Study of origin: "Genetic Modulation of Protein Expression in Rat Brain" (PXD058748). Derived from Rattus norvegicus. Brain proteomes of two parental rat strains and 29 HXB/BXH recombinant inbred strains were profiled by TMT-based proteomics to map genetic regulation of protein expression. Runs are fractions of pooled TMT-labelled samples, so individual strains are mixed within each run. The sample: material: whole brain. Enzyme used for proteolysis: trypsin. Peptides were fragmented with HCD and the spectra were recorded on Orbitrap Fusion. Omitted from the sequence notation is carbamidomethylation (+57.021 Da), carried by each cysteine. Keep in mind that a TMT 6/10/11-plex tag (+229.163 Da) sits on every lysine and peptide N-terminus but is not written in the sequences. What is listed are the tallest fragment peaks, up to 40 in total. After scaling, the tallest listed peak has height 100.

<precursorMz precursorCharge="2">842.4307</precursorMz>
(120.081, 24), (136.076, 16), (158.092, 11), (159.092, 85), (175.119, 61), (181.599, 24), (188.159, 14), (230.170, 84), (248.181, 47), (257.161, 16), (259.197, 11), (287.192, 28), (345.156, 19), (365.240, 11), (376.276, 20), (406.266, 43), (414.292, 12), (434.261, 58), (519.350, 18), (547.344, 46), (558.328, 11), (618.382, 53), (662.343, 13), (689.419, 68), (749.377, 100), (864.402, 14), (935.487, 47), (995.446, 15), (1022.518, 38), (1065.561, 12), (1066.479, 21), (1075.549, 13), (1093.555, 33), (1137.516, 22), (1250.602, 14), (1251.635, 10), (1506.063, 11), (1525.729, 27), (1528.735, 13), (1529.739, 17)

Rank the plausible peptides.
GFLAAMDSAWMVR 99%

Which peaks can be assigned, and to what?
m/z 175.119: y1
m/z 662.343: y5
m/z 749.377: y6
m/z 864.402: y7
m/z 995.446: y8
m/z 1066.479: y9
m/z 1137.516: y10
m/z 1250.602: y11
m/z 287.192: b1
m/z 434.261: b2
m/z 547.344: b3
m/z 618.382: b4
m/z 689.419: b5
m/z 935.487: b7
m/z 1022.518: b8
m/z 1093.555: b9
m/z 158.092: y1-NH3
m/z 257.161: y2-NH3
m/z 1075.549: b9-H2O
m/z 259.197: a1
m/z 406.266: a2
m/z 519.350: a3
m/z 1065.561: a9
m/z 345.156: internal-SAW
m/z 120.081: immonium F
m/z 159.092: immonium W
m/z 230.170: intact tag

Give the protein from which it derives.
F-actin monooxygenase (Mical3, A0A8I6A4K7), residues 414 to 426.

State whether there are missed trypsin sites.
Missed cleavages: none.